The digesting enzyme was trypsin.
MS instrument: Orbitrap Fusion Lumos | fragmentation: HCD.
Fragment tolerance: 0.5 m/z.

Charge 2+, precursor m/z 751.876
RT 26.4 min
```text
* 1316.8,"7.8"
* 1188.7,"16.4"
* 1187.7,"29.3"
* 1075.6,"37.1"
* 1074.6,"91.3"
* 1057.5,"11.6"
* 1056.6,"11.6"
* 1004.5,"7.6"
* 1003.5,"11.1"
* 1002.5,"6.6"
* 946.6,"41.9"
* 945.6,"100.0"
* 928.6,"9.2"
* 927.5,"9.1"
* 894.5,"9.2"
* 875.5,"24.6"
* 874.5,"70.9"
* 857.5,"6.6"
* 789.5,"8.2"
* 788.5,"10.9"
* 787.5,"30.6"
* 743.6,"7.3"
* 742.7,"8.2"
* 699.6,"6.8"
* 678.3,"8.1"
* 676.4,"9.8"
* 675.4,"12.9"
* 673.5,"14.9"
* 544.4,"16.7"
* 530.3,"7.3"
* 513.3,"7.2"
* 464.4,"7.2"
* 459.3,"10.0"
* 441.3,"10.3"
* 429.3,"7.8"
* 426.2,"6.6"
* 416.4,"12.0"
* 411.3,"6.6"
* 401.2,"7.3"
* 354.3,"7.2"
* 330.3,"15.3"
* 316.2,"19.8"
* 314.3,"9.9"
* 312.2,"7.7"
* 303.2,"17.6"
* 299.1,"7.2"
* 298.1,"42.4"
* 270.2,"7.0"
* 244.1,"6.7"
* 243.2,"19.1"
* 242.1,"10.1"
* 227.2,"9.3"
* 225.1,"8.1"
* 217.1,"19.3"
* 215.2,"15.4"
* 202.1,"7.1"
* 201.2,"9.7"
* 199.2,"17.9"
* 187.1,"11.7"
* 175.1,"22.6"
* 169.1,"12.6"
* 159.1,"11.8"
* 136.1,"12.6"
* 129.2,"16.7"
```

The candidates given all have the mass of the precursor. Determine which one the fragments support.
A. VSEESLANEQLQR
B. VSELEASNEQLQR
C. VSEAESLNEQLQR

Selected: B, VSELEASNEQLQR.

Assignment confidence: 0.99
Fragment assignments: {"a2+": 159.1, "b2-H2O+": 169.1, "y1+": 175.1, "b2+": 187.1, "b3-H2O+": 298.1, "y2+": 303.2, "b3+": 316.2, "a4+": 401.2, "b4-H2O+": 411.3, "y3+": 416.4, "b4+": 429.3, "y8-H2O++": 464.4, "a5+": 530.3, "y4+": 544.4, "y5+": 673.5, "y6+": 787.5, "y6+ isotope": 788.5, "y7-NH3+": 857.5, "y7+": 874.5, "y7+ isotope": 875.5, "y8-H2O+": 927.5, "y8-NH3+": 928.6, "y8+": 945.6, "y8+ isotope": 946.6, "y9-H2O+": 1056.6, "y9+": 1074.6, "y9+ isotope": 1075.6, "y10+": 1187.7, "y10+ isotope": 1188.7, "y11+": 1316.8}